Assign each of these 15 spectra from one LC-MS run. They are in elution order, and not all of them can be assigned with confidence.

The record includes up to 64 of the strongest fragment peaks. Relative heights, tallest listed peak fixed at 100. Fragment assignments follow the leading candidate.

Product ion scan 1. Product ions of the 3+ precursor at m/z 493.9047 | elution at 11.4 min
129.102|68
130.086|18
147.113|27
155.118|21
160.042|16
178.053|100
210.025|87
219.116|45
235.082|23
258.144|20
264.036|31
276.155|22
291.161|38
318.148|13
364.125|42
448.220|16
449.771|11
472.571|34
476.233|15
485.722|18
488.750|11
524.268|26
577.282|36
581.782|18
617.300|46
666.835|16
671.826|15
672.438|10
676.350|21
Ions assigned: y1 = 147.113, y2 = 276.155, y4 = 476.233, y5 = 577.282, y6 = 676.350, y9^2 = 488.750, y10^2 = 524.268, y11^2 = 581.782, y12^2 = 617.300, y13^2 = 666.835, b3 = 318.148, y1-H2O = 129.102, y1-NH3 = 130.086, y2-H2O = 258.144, a2 = 219.116, parent-CH4SO^3 = 472.571
First choice: M(ox)VADAGDKVTAEEK (99%)
Formula: C60H102N16O25S | Error: -0.0 ppm | Intensity explained: 50% | Order taken from the database: G6-K8, A11-E12

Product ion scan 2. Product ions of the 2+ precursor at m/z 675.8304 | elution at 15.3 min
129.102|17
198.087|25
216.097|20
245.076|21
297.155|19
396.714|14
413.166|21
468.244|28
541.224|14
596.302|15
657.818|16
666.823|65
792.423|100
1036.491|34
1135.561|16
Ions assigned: y4 = 468.244, y5 = 596.302, y7 = 792.423, y7^2 = 396.714, y9 = 1036.491, y10 = 1135.561, b2 = 216.097, y1-H2O = 129.102, b2-H2O = 198.087, b3-H2O = 297.155, b4-NH3 = 413.166, b5-H2O = 541.224, parent-H2O^2 = 666.823, internal DE = 245.076
First choice: QSVDEPVQTGYK (90%)
Formula: C58H91N15O22 | Error: -0.0 ppm | Intensity explained: 96% | Order taken from the database: Q1-S2, D4-E5, P6-V7, T9-K12

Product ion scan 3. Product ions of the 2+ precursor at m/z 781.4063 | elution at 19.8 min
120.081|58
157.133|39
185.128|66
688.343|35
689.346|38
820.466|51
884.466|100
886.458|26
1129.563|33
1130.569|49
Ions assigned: y6 = 688.343, y8 = 884.466, y11 = 1129.563, y13^2 = 689.346, b2 = 185.128, y8-CH4SO = 820.466, a2 = 157.133, immonium F = 120.081
First choice: IAFTGSTPVGSHIM(ox)K (90%)
Formula: C69H112N18O21S | Error: +0.7 ppm | Intensity explained: 85% | Order taken from the database: I1-A2, F3-T4, G5-T7, P8-V9, G10-K15

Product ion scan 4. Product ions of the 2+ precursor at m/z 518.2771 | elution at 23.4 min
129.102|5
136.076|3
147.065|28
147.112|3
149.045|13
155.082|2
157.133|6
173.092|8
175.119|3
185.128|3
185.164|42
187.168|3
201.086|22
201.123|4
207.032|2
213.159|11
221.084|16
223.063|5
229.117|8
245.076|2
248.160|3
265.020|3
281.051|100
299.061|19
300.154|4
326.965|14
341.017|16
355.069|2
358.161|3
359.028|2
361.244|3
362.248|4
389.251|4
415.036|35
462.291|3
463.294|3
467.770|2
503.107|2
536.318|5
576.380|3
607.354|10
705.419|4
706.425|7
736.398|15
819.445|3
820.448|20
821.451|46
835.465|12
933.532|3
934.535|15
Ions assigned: y1 = 175.119, y3 = 389.251, y4 = 536.318, y5 = 607.354, y6 = 736.398, y7 = 835.465, b2 = 201.086, b3 = 300.154, a2 = 173.092
First choice: AEVEAFLTR (90%)
Formula: C46H74N12O15 | Error: -0.0 ppm | Intensity explained: 15% | Order taken from the database: A1-E2, L7-T8

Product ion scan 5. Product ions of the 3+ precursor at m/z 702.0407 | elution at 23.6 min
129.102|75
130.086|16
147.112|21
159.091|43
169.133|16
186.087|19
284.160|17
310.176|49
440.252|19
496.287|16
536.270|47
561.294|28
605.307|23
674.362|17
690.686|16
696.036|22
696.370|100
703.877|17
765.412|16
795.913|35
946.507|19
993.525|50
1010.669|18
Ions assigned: y1 = 147.112, y2 = 310.176, y4 = 536.270, y6 = 765.412, y8 = 993.525, y9^2 = 561.294, y13^2 = 795.913, b2 = 186.087, y1-H2O = 129.102, y1-NH3 = 130.086, b5-H2O = 496.287, parent-H2O^3 = 696.036, parent-NH3^3 = 696.370, internal PVS = 284.160, immonium W = 159.091
First choice: QGLSKPVSWQDLTKPEYK (90%)
Formula: C96H150N24O29 | Error: +0.1 ppm | Intensity explained: 79% | Order taken from the database: Q1-G2, L3-K5, P6-W9, D11-L12, T13-K14, P15-E16

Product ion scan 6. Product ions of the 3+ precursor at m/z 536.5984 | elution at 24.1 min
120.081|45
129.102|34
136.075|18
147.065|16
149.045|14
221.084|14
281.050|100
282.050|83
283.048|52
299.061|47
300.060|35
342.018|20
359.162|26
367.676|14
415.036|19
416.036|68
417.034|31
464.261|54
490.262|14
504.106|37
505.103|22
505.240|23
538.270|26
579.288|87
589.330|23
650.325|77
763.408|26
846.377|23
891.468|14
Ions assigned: y4 = 464.261, y5 = 579.288, y6 = 650.325, y7 = 763.408, y8 = 891.468, b4 = 505.240, b6^2 = 359.162, immonium F = 120.081
First choice: FKDNPDQLADAFAR (90%)
Formula: C71H106N20O23 | Error: -0.4 ppm | Intensity explained: 33% | Order taken from the database: F1-N4, P5-D6, A11-R14

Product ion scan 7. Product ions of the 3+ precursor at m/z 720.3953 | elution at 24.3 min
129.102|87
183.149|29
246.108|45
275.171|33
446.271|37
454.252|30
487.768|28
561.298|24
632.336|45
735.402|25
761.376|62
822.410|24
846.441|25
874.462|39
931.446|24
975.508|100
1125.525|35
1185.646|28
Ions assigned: y4 = 446.271, y5 = 561.298, y7 = 761.376, y8 = 874.462, y9 = 975.508, y11 = 1185.646, b6 = 632.336, b9^2 = 487.768
First choice: KFEAGVVKDPITIEADATVR (90%)
Formula: C96H159N25O31 | Error: +0.3 ppm | Intensity explained: 50% | Order taken from the database: K1-V6, V7-D9, P10-I11, E14-A15, A17-R20

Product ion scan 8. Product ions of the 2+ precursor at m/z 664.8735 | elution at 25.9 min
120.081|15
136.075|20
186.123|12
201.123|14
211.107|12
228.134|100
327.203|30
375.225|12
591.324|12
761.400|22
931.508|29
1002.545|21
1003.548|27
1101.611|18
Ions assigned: y3 = 375.225, y7 = 761.400, y9 = 931.508, y10 = 1002.545, y11 = 1101.611, b2 = 228.134, b3 = 327.203, b2-NH3 = 211.107, internal VT = 201.123
First choice: INVAGLDVTAVEK (90%)
Formula: C58H101N15O20 | Error: -1.7 ppm | Intensity explained: 75% | Order taken from the database: I1-N2, G5-L6, D7-A10, V11-K13

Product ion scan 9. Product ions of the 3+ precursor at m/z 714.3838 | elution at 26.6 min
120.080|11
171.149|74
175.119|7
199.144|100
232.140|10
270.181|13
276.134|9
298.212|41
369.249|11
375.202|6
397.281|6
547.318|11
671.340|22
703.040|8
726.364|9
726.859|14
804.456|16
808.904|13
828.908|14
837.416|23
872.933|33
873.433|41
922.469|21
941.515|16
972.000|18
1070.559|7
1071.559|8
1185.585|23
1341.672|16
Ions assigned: y1 = 175.119, y2 = 232.140, y5 = 547.318, y8 = 804.456, y9 = 941.515, y10 = 1070.559, y11 = 1185.585, y13 = 1341.672, y13^2 = 671.340, y15^2 = 808.904, y16^2 = 837.416, y17^2 = 872.933, y18^2 = 922.469, y19^2 = 972.000, b2 = 199.144, b3 = 298.212, b4 = 397.281, y14-H2O^2 = 726.364, y14-NH3^2 = 726.859, y16-NH3^2 = 828.908, a2 = 171.149, internal VVA = 270.181, internal FQ = 276.134, internal VVVA = 369.249, internal VAGF = 375.202, immonium F = 120.080, y17^2 M+1 = 873.433, y10 M+1 = 1071.559
First choice: VVVVAGFQGVDEHGSITTLGR (99%)
Formula: C94H153N27O30 | Error: +0.9 ppm | Intensity explained: 99% | Order taken from the database: F7-Q8, G9-V10, G14-I16, T17-L19

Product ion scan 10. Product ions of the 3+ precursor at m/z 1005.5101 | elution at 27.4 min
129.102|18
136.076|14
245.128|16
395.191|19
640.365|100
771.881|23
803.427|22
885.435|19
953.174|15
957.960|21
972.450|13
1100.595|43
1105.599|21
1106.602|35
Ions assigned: y6 = 640.365, y7 = 803.427, y10 = 1100.595, b2 = 245.128, b10 = 972.450, b15^2 = 771.881, b19^2 = 957.960, y1-H2O = 129.102, internal PPAE = 395.191, immonium Y = 136.076
First choice: FPNGNQAATALVDKDISGDPSIYPPAEVK (60%)

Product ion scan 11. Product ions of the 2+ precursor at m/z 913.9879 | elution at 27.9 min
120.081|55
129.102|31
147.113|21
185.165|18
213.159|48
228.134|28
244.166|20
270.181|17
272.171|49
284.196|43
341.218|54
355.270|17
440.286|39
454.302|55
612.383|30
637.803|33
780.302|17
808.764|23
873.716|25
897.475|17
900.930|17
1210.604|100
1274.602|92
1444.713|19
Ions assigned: y2 = 272.171, y5 = 612.383, y11 = 1274.602, y11^2 = 637.803, y13 = 1444.713, b2 = 213.159, b3 = 284.196, b5 = 440.286, y8-CH4SO = 897.475, y11-CH4SO = 1210.604, a2 = 185.165, internal LN = 228.134, internal VAV = 270.181, internal LNI = 341.218
First choice: LVAVGLPSESM(ox)DLNIPR (90%)
Formula: C79H135N21O26S | Error: +0.3 ppm | Intensity explained: 67% | Order taken from the database: L1-V2, P7-D12, L13-I15, P16-R17

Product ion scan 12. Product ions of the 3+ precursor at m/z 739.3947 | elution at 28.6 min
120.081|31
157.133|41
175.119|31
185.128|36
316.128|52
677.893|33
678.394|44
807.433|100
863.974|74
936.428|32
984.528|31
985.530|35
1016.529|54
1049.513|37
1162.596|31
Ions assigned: y1 = 175.119, y12^2 = 677.893, y15^2 = 807.433, y16^2 = 863.974, y19^2 = 1016.529, b2 = 185.128, y19-CH4SO^2 = 984.528, a2 = 157.133, y12^2 M+1 = 678.394
First choice: ALTGM(ox)LGSDVRENILGVAEVR (90%)
Formula: C93H162N28O32S | Error: -0.4 ppm | Intensity explained: 67% | Order taken from the database: A1-L2, T3-M5, G7-D9, V10-V20

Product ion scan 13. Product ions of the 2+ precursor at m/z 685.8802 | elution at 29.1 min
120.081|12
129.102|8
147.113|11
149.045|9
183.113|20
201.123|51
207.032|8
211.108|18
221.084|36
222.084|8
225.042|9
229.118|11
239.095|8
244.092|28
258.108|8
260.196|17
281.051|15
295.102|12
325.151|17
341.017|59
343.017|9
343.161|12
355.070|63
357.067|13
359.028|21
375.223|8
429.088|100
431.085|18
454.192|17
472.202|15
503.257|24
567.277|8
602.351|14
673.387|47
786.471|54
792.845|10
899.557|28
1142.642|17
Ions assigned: y1 = 147.113, y2 = 260.196, y3 = 375.223, y5 = 602.351, y6 = 673.387, y7 = 786.471, y8 = 899.557, y10 = 1142.642, b2 = 229.118, b3 = 343.161, b4 = 472.202, y1-H2O = 129.102, b2-H2O = 211.108, b3-H2O = 325.151, b4-H2O = 454.192, b5-H2O = 567.277, a2 = 201.123, internal NE = 244.092
First choice: EVNEILANIDLK (99%)
Formula: C60H103N15O21 | Error: +0.4 ppm | Intensity explained: 45% | Order taken from the database: E1-V2, N8-I9

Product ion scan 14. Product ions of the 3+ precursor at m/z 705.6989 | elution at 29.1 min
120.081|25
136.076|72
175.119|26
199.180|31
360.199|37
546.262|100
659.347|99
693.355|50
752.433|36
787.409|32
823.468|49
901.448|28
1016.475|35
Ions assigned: y1 = 175.119, y3 = 360.199, y5 = 546.262, y6 = 659.347, y8 = 787.409, y9 = 901.448, y10 = 1016.475, b7 = 752.433, b8 = 823.468, immonium Y = 136.076
First choice: APQLLTQALYDNGALGENAR (65%); alternatively APQILTQALYDNGALGENAR (25%)
I/L variants: identical fragment masses.

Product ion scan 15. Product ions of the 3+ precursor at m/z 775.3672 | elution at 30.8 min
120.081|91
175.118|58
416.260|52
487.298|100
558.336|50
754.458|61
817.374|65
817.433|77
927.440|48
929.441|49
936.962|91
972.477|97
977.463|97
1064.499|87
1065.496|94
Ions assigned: y1 = 175.118, y4 = 416.260, y5 = 487.298, y9 = 817.433, y10 = 977.463, y11 = 1064.499, b7 = 817.374, y11 M+1 = 1065.496
First choice: LM(ox)QEEGILC(cam)GISC(cam)GAAMAAAVR (90%)
Formula: C94H162N28O32S4 | Error: +0.2 ppm | Intensity explained: 56% | Order taken from the database: L1-I7, L8-I11, G14-M17, A19-V21

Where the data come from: Protease: trypsin. MS/MS acquired on Orbitrap Astral.